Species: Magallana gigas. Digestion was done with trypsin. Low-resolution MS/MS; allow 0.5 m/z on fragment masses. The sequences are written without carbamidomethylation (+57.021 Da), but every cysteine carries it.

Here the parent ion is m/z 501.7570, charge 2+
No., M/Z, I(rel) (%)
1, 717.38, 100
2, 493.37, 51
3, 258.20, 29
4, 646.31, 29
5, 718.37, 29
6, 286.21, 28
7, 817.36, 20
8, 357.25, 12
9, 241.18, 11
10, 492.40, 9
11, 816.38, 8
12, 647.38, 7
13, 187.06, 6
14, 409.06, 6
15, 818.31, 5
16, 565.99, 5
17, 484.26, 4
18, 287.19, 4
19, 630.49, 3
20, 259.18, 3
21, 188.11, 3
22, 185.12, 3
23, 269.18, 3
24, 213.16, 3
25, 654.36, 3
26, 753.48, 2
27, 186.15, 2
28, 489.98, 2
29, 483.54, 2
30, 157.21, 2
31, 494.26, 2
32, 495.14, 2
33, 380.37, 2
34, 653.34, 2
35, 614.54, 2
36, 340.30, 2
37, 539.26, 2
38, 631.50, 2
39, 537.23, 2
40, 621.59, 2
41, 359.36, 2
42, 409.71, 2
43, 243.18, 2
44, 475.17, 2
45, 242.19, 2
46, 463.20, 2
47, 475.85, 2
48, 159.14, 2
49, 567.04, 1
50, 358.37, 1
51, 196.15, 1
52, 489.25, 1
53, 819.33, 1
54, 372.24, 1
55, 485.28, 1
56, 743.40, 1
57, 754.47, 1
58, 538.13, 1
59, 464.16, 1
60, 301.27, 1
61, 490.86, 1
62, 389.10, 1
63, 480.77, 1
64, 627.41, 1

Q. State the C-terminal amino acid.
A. That is lysine (K).

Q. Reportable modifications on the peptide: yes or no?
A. No.

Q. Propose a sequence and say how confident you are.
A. WVAPECIK, confident, 99%

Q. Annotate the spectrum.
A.
a2: 258.20
b2-NH3: 269.18
b2: 286.21
b3: 357.25
b3 isotope: 358.37
y5: 646.31
y5 isotope: 647.38
y6: 717.38
y6 isotope: 718.37
y7: 816.38

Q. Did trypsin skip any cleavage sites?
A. No, none.